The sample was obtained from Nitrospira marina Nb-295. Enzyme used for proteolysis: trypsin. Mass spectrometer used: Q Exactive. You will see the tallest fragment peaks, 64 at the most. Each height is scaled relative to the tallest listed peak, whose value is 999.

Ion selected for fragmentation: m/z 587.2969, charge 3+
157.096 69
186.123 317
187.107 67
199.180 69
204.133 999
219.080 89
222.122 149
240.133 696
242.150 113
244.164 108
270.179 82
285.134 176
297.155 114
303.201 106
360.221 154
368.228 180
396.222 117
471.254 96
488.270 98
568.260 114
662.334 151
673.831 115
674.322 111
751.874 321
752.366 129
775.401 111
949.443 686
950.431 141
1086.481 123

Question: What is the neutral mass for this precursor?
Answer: 1758.869 Da, where the mass equals 3 times (m/z − 1.00728).

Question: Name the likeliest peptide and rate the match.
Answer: EKGVLFHC(pam)DATQGVGK
Estimated confidence: 85%

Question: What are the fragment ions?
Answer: 204.133 = y2, 240.133 = b2-H2O, 949.443 = y9, 751.874 = y14^2+, 186.123 = y2-H2O, 285.134 = FH internal, 360.221 = y4, 1086.481 = y10, 396.222 = b4-H2O, 673.831 = y12^2+, 297.155 = b3-H2O, 775.401 = y8, 303.201 = y3, 471.254 = y5-NH3, 270.179 = GVL internal, 157.096 = GV internal, 187.107 = y2-NH3

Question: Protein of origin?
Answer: Cysteine desulfurase IscS (iscS, A0A0K2GIC1, Nitrospira moscoviensis), residues 171 to 186.

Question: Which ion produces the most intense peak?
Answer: Ion y2 is the peak at m/z 204.133: the last 2 residues (GK), charge 1+.

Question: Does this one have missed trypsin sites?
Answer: Yes; the enzyme missed 1, after K2.

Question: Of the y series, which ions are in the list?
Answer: y2, y3, y4, y8, y9, y10, y12 and y14.